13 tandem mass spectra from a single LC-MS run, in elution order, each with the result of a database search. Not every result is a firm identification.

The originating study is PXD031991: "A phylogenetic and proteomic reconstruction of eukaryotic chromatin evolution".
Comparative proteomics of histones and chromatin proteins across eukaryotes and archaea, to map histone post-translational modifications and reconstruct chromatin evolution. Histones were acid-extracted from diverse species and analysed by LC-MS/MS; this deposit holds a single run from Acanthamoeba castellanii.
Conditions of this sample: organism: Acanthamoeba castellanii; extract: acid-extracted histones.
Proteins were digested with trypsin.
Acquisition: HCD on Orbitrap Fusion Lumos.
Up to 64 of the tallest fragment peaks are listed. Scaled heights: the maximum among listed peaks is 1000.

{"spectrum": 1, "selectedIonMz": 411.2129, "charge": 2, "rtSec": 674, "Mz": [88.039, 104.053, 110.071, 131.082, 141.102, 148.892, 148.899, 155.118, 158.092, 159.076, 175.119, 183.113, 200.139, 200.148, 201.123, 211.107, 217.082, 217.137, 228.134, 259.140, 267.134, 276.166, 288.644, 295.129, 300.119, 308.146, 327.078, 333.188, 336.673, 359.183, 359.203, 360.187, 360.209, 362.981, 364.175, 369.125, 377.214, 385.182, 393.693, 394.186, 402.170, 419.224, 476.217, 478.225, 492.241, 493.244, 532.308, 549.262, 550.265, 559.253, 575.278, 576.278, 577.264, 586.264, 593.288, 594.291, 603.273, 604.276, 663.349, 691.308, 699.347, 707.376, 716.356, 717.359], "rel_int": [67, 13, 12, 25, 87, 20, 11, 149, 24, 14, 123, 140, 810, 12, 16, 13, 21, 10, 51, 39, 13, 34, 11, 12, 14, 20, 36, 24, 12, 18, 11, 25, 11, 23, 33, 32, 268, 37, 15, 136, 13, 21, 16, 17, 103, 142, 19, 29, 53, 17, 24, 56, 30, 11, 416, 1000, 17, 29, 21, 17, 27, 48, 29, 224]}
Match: NITDTTR at M+1
Estimated confidence: 0.99
Modifications: none
Backbone bonds with an ion: 5 of 6
Peak labels: [(175.119, "y1"), (276.166, "y2"), (377.214, "y3"), (492.241, "y4"), (593.288, "y5"), (228.134, "b2"), (158.092, "y1-NH3"), (259.140, "y2-NH3"), (359.203, "y3-H2O"), (360.187, "y3-NH3"), (575.278, "y5-H2O"), (211.107, "b2-NH3"), (200.139, "a2"), (217.082, "int(TD)"), (88.039, "imm D"), (576.278, "y5-H2O isotope"), (594.291, "y5 isotope")]

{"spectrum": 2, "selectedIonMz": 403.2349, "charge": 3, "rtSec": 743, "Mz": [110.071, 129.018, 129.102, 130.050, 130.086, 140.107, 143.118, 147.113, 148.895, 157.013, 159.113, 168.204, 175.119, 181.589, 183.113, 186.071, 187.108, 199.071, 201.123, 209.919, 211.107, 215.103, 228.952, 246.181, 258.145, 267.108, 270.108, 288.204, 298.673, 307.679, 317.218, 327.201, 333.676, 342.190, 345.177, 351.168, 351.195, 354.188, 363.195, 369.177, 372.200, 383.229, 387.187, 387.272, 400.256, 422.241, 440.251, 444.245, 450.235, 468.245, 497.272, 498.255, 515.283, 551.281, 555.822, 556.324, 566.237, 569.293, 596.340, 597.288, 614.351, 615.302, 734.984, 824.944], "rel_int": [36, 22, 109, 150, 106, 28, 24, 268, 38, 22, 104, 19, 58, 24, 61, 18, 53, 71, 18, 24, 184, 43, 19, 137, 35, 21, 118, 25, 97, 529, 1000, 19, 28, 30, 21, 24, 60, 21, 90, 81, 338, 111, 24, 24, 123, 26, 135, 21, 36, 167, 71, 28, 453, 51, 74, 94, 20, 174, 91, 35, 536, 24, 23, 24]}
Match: not identified

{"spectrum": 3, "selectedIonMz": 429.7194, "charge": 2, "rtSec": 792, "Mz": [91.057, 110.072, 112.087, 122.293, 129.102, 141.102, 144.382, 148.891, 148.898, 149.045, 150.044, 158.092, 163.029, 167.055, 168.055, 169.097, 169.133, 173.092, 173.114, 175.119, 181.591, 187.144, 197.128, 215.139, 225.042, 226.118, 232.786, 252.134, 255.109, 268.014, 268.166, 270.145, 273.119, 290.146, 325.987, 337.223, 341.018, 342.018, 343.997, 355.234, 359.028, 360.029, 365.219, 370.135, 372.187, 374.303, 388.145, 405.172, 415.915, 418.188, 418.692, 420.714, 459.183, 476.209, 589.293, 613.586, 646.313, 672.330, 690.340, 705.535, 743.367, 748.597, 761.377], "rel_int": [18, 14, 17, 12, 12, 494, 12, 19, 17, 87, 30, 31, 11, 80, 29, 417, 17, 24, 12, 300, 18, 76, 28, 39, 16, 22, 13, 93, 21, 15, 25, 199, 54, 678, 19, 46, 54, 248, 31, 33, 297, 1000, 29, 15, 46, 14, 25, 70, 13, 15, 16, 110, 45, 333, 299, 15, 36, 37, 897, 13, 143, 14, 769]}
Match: PATIADDR
Estimated confidence: 0.99
Modifications: none
Backbone bonds with an ion: 7 of 7
Peak labels: [(175.119, "y1"), (290.146, "y2"), (405.172, "y3"), (476.209, "y4"), (589.293, "y5"), (690.340, "y6"), (761.377, "y7"), (169.097, "b2"), (270.145, "b3"), (158.092, "y1-NH3"), (273.119, "y2-NH3"), (388.145, "y3-NH3"), (459.183, "y4-NH3"), (672.330, "y6-H2O"), (743.367, "y7-H2O"), (372.187, "y7-H2O^2+"), (252.134, "b3-H2O"), (365.219, "b4-H2O"), (141.102, "a2"), (420.714, "parent-H2O^2+"), (173.092, "int(AT)"), (187.144, "int(TI-CO)"), (197.128, "int(TI-H2O)"), (215.139, "int(TI)"), (112.087, "imm R-NH3")]

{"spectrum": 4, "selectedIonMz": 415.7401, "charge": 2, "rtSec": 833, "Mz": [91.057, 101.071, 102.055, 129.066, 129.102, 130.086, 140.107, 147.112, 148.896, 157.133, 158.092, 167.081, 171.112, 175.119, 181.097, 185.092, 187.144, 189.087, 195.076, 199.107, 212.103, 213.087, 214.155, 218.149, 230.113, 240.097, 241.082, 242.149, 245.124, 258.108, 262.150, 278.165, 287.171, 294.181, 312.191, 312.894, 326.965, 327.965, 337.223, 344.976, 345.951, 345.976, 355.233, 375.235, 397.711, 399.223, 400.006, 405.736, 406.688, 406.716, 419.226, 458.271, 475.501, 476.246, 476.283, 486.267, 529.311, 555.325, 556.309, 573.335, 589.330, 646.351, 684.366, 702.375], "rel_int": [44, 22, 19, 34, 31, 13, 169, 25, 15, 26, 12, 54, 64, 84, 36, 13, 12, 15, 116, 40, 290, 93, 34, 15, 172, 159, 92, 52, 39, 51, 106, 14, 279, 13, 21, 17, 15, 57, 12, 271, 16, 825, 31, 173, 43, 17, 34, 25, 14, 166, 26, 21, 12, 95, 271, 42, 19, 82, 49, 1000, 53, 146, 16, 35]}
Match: K(prop)GLGGGSAK
Estimated confidence: 0.85
Modifications: propionylation on K1
Backbone bonds with an ion: 6 of 8
Peak labels: [(147.112, "y1"), (218.149, "y2"), (419.226, "y5"), (476.246, "y6"), (589.330, "y7"), (646.351, "y8"), (242.149, "b2"), (355.233, "b3"), (684.366, "b8"), (129.102, "y1-H2O"), (130.086, "y1-NH3"), (287.171, "y3-H2O"), (230.113, "y6-NH3^2+"), (337.223, "b3-H2O"), (157.133, "a1"), (214.155, "a2")]

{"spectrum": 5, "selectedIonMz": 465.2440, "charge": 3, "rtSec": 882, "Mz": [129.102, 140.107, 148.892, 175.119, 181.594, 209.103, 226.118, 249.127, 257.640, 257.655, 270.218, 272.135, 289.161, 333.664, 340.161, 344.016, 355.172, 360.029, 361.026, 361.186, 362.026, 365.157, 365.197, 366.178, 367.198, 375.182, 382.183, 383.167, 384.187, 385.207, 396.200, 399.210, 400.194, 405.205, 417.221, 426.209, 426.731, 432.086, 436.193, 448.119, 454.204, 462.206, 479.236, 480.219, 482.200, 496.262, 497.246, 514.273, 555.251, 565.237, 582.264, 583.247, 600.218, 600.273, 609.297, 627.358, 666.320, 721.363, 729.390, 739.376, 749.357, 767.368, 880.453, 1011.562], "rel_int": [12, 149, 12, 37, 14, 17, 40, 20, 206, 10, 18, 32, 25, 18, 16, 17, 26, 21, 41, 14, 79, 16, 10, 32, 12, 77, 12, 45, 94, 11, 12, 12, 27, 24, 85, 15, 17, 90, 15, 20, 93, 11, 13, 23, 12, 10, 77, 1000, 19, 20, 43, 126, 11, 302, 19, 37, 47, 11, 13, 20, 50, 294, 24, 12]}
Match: TGSHAEK(prop)IPQNR
Estimated confidence: 0.90
Modifications: propionylation on K7
Backbone bonds with an ion: 8 of 11
Peak labels: [(175.119, "y1"), (289.161, "y2"), (417.221, "y3"), (514.273, "y4"), (257.640, "y4^2+"), (627.358, "y5"), (1011.562, "y8"), (383.167, "b4"), (454.204, "b5"), (583.247, "b6"), (767.368, "b7"), (384.187, "b7^2+"), (880.453, "b8"), (272.135, "y2-NH3"), (399.210, "y3-H2O"), (400.194, "y3-NH3"), (496.262, "y4-H2O"), (497.246, "y4-NH3"), (249.127, "y4-NH3^2+"), (365.157, "b4-H2O"), (436.193, "b5-H2O"), (565.237, "b6-H2O"), (749.357, "b7-H2O"), (375.182, "b7-H2O^2+"), (355.172, "a4"), (426.209, "a5"), (555.251, "a6"), (739.376, "a7"), (209.103, "int(HA)"), (226.118, "int(PQ)"), (340.161, "int(PQN)"), (367.198, "int(AEK(prop)-H2O)"), (385.207, "int(AEK(prop))")]

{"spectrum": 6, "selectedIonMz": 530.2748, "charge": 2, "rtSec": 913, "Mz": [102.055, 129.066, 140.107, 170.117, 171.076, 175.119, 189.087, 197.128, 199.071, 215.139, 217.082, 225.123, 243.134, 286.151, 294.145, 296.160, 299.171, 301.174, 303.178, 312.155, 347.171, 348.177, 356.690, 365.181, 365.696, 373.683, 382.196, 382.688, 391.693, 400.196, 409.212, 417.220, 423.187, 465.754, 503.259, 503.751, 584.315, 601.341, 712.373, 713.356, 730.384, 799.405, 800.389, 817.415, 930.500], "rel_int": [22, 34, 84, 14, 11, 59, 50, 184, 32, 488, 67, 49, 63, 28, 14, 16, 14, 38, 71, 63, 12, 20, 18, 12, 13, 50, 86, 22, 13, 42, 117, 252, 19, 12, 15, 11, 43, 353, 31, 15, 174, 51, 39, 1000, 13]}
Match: EISEK(prop)NQR
Estimated confidence: 0.90
Modifications: propionylation on K5
Backbone bonds with an ion: 7 of 7
Peak labels: [(175.119, "y1"), (303.178, "y2"), (417.220, "y3"), (601.341, "y4"), (301.174, "y4^2+"), (730.384, "y5"), (365.696, "y5^2+"), (817.415, "y6"), (409.212, "y6^2+"), (930.500, "y7"), (465.754, "y7^2+"), (243.134, "b2"), (286.151, "y2-NH3"), (400.196, "y3-NH3"), (584.315, "y4-NH3"), (712.373, "y5-H2O"), (713.356, "y5-NH3"), (356.690, "y5-H2O^2+"), (799.405, "y6-H2O"), (800.389, "y6-NH3"), (225.123, "b2-H2O"), (312.155, "b3-H2O"), (102.055, "a1"), (215.139, "a2"), (189.087, "int(SE-CO)"), (199.071, "int(SE-H2O)"), (217.082, "int(SE)"), (299.171, "int(K(prop)N)")]

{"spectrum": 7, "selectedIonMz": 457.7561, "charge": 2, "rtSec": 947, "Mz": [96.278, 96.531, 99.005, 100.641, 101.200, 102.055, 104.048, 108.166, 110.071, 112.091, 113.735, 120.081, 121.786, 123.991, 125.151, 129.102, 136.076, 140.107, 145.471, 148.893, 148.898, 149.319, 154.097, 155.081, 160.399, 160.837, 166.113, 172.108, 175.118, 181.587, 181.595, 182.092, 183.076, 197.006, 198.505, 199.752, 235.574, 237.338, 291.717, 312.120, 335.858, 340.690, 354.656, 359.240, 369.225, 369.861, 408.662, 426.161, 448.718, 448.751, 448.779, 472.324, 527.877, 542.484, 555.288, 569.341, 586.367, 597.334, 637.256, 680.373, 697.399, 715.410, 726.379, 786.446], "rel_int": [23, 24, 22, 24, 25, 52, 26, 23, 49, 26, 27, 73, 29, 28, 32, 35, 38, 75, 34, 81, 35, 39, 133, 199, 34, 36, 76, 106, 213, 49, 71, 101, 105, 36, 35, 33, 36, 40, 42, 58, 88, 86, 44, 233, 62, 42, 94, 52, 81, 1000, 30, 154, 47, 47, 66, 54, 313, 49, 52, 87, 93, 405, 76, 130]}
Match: QAENLK(prop)R
Estimated confidence: 0.90
Modifications: propionylation on K6
Backbone bonds with an ion: 6 of 6
Peak labels: [(175.118, "y1"), (359.240, "y2"), (472.324, "y3"), (586.367, "y4"), (715.410, "y5"), (786.446, "y6"), (569.341, "y4-NH3"), (697.399, "y5-H2O"), (182.092, "b2-H2O"), (183.076, "b2-NH3"), (312.120, "b3-NH3"), (426.161, "b4-NH3"), (172.108, "a2"), (448.751, "parent-H2O^2+"), (102.055, "imm E")]

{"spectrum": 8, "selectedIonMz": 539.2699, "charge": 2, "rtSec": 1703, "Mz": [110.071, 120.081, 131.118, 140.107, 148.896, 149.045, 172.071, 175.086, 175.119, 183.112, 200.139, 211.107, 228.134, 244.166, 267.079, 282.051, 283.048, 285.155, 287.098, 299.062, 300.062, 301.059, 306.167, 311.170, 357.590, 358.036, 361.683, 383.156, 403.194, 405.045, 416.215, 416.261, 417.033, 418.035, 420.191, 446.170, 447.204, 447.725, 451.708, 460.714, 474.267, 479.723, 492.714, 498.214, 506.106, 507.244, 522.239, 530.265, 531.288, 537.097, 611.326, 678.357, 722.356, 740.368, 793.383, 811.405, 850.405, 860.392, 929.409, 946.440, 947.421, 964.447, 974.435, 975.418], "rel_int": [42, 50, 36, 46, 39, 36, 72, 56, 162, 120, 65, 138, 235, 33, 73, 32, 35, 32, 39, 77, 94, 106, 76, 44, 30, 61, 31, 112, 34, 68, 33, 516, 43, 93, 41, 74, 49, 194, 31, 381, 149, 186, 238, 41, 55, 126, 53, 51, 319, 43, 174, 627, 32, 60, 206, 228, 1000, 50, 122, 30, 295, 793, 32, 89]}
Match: INGDFDGK(prop)R
Estimated confidence: 0.90
Modifications: propionylation on K8
Backbone bonds with an ion: 7 of 8
Peak labels: [(175.119, "y1"), (416.261, "y3"), (531.288, "y4"), (678.357, "y5"), (793.383, "y6"), (850.405, "y7"), (964.447, "y8"), (228.134, "b2"), (285.155, "b3"), (946.440, "y8-H2O"), (947.421, "y8-NH3"), (211.107, "b2-NH3"), (383.156, "b4-NH3"), (200.139, "a2"), (530.265, "parent-H2O^2+"), (172.071, "int(NG)"), (287.098, "int(NGD)"), (120.081, "imm F")]

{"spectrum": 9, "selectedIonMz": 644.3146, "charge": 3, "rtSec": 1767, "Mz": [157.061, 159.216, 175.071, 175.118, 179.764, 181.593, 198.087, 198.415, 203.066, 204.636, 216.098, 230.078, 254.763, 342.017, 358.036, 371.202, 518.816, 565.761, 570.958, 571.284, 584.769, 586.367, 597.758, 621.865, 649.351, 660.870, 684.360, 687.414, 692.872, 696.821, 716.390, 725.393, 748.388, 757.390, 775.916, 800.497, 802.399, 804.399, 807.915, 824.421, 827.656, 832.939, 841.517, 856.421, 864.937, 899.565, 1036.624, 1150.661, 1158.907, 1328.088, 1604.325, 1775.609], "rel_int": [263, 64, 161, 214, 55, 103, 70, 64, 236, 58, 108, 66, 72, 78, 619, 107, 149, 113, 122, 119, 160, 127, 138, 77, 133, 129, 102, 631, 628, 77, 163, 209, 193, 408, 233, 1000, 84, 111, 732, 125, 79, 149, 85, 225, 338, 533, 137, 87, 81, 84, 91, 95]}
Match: SDNTESM(ox)NHVITNK(prop)IR
Estimated confidence: 0.85
Modifications: oxidation on M7 and propionylation on K14
Backbone bonds with an ion: 12 of 15
Peak labels: [(175.118, "y1"), (586.367, "y4"), (687.414, "y5"), (800.497, "y6"), (899.565, "y7"), (1036.624, "y8"), (518.816, "y8^2+"), (1150.661, "y9"), (649.351, "y10^2+"), (692.872, "y11^2+"), (757.390, "y12^2+"), (807.915, "y13^2+"), (864.937, "y14^2+"), (203.066, "b2"), (660.870, "y11-CH4SO^2+"), (684.360, "y11-NH3^2+"), (725.393, "y12-CH4SO^2+"), (748.388, "y12-H2O^2+"), (775.916, "y13-CH4SO^2+"), (832.939, "y14-CH4SO^2+"), (856.421, "y14-NH3^2+"), (175.071, "a2"), (198.087, "int(NT-H2O)"), (216.098, "int(NT)"), (230.078, "int(DN)")]

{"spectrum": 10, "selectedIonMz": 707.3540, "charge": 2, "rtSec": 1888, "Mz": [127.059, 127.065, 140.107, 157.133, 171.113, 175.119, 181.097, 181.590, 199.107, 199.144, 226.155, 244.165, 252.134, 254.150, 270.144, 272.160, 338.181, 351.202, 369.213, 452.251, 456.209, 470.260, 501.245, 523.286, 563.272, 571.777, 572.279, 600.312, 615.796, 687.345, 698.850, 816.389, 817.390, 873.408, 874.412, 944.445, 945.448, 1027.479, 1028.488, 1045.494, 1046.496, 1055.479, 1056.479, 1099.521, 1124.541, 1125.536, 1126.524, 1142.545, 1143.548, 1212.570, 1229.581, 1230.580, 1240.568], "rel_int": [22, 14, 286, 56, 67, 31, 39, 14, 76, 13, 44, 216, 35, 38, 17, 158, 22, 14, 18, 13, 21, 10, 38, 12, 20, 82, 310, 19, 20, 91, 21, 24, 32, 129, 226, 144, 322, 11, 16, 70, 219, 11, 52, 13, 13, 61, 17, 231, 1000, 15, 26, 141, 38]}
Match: K(prop)SPTAGESVYYR
Estimated confidence: 0.90
Modifications: propionylation on K1
Backbone bonds with an ion: 11 of 11
Peak labels: [(175.119, "y1"), (338.181, "y2"), (501.245, "y3"), (600.312, "y4"), (687.345, "y5"), (816.389, "y6"), (873.408, "y7"), (944.445, "y8"), (1045.494, "y9"), (1142.545, "y10"), (571.777, "y10^2+"), (1229.581, "y11"), (272.160, "b2"), (369.213, "b3"), (470.260, "b4"), (1027.479, "y9-H2O"), (1124.541, "y10-H2O"), (254.150, "b2-H2O"), (351.202, "b3-H2O"), (452.251, "b4-H2O"), (523.286, "b5-H2O"), (157.133, "a1"), (244.165, "a2"), (252.134, "int(PTA-H2O)"), (270.144, "int(PTA)"), (456.209, "int(PTAGE)")]

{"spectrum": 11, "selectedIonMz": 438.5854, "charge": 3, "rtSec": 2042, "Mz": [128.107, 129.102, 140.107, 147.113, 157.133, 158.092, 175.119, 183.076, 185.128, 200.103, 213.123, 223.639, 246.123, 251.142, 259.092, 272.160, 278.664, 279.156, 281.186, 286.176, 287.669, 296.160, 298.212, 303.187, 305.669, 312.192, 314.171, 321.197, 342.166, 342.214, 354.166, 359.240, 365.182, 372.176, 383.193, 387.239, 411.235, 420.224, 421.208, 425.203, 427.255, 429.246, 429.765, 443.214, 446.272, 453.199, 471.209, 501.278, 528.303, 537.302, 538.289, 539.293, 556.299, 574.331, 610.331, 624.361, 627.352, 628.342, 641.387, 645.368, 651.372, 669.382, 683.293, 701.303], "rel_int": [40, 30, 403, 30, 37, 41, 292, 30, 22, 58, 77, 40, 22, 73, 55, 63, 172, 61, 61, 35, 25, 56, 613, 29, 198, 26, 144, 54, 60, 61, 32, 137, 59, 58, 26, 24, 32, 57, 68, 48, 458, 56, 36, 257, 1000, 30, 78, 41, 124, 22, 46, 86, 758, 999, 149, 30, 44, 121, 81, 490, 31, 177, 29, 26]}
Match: IK(prop)EEIAQSK(prop)R
Estimated confidence: 0.90
Modifications: propionylation on K2 and propionylation on K9
Backbone bonds with an ion: 8 of 9
Peak labels: [(175.119, "y1"), (359.240, "y2"), (446.272, "y3"), (223.639, "y3^2+"), (574.331, "y4"), (287.669, "y4^2+"), (645.368, "y5"), (298.212, "b2"), (427.255, "b3"), (556.299, "b4"), (669.382, "b5"), (158.092, "y1-NH3"), (342.214, "y2-NH3"), (429.246, "y3-NH3"), (278.664, "y4-H2O^2+"), (279.156, "y4-NH3^2+"), (627.352, "y5-H2O"), (628.342, "y5-NH3"), (281.186, "b2-NH3"), (538.289, "b4-H2O"), (651.372, "b5-H2O"), (528.303, "a4"), (641.387, "a5"), (157.133, "int(IA-CO)"), (185.128, "int(IA)"), (200.103, "int(AQ)"), (259.092, "int(EE)"), (272.160, "int(SK(prop))"), (286.176, "int(K(prop)E-CO)"), (296.160, "int(K(prop)E-H2O)"), (314.171, "int(K(prop)E)"), (354.166, "int(EEI-H2O)"), (372.176, "int(EEI)"), (425.203, "int(K(prop)EE-H2O)"), (443.214, "int(K(prop)EE)")]

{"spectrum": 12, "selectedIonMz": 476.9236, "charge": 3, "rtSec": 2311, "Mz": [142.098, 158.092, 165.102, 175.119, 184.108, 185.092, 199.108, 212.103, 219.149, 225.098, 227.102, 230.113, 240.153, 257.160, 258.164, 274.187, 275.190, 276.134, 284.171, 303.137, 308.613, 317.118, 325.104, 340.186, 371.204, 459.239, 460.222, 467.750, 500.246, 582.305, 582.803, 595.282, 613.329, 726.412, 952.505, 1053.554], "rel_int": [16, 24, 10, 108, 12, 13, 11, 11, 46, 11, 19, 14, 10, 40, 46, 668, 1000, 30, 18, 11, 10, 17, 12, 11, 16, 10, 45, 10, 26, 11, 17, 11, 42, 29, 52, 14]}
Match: VFQTPELLESHK at M+1
Estimated confidence: 0.90
Modifications: none
Backbone bonds with an ion: 7 of 11
Peak labels: [(284.171, "y2"), (371.204, "y3"), (500.246, "y4"), (613.329, "y5"), (726.412, "y6"), (952.505, "y8"), (1053.554, "y9"), (467.750, "y8-H2O^2+"), (582.305, "y10-H2O^2+"), (219.149, "a2"), (582.803, "y10-H2O^2+ isotope")]

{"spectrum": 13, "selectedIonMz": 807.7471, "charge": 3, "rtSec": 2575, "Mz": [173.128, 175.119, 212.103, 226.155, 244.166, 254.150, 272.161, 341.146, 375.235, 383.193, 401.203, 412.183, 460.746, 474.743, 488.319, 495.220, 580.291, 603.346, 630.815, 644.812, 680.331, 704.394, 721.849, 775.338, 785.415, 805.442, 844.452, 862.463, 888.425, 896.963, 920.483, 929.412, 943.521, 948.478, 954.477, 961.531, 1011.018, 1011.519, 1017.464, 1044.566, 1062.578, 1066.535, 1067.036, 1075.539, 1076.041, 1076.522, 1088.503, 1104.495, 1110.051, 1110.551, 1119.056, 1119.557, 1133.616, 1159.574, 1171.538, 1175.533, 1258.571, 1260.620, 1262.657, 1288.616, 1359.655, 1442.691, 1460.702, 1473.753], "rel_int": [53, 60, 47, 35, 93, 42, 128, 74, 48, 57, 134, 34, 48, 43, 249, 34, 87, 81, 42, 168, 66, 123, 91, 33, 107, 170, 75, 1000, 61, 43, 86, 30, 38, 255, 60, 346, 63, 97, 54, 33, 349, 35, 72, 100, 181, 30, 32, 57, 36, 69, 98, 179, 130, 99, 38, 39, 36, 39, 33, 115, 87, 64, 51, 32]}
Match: K(prop)SEIDRYPNEATVGTTDIVTR
Estimated confidence: 0.75
Next best: (prop)-KSEIDRYPNEATVGTTDIVTR [0.15]
Peak labels (top candidate): [(175.119, "y1"), (375.235, "y3"), (488.319, "y4"), (603.346, "y5"), (704.394, "y6"), (805.442, "y7"), (862.463, "y8"), (961.531, "y9"), (1062.578, "y10"), (1133.616, "y11"), (1262.657, "y12"), (1473.753, "y14"), (896.963, "y16^2+"), (954.477, "y17^2+"), (1011.018, "y18^2+"), (1075.539, "y19^2+"), (1119.056, "y20^2+"), (272.161, "b2"), (401.203, "b3"), (785.415, "b6"), (948.478, "b7"), (474.743, "b7^2+"), (1159.574, "b9"), (580.291, "b9^2+"), (1288.616, "b10"), (644.812, "b10^2+"), (1359.655, "b11"), (680.331, "b11^2+"), (1460.702, "b12"), (844.452, "y8-H2O"), (943.521, "y9-H2O"), (1044.566, "y10-H2O"), (1066.535, "y19-H2O^2+"), (1067.036, "y19-NH3^2+"), (1110.051, "y20-H2O^2+"), (1110.551, "y20-NH3^2+"), (254.150, "b2-H2O"), (383.193, "b3-H2O"), (1442.691, "b12-H2O"), (721.849, "b12-H2O^2+"), (244.166, "a2"), (920.483, "a7"), (1260.620, "a10"), (212.103, "int(PN)"), (341.146, "int(PNE)"), (412.183, "int(PNEA)"), (1011.519, "y18^2+ isotope"), (1076.041, "y19^2+ isotope"), (1119.557, "y20^2+ isotope")]